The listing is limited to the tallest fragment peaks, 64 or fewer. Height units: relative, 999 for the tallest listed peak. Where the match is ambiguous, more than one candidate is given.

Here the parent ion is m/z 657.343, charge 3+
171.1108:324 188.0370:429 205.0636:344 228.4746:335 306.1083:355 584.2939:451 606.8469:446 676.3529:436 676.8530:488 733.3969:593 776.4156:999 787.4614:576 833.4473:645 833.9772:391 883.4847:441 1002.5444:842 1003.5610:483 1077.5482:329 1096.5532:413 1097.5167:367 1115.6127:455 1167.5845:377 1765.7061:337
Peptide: GM(+15.99)TLSIALAGKGQHQDAGAK (good, 90%)
Modifications: oxidation on M2
Theoretical neutral mass: 1969.0051 Da
Share of listed intensity explained: 40%
Bond coverage: 6 of 19
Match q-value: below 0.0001
From protein: FeS cluster formation protein (BATR1942_14250, A0ABM5M0W1)
Protein's organism: Bacillus atrophaeus
Residues whose order the peaks leave open: G1-M2, S5-I6, A7-L8, G10-K20
Identified fragments: 205.0636 [b2], 306.1083 [b3], 584.2939 [y12++], 676.3529 [y14++], 676.8530 [y14++ M+1], 776.4156 [y16++], 883.4847 [y18++], 1096.5532 [y11], 1167.5845 [y12]

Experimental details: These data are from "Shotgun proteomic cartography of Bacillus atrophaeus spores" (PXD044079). Origin (species): Bacillus atrophaeus ATCC 9372. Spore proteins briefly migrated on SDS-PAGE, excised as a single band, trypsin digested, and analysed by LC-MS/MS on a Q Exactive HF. Digestion enzyme: trypsin. MS/MS acquired on Q Exactive HF.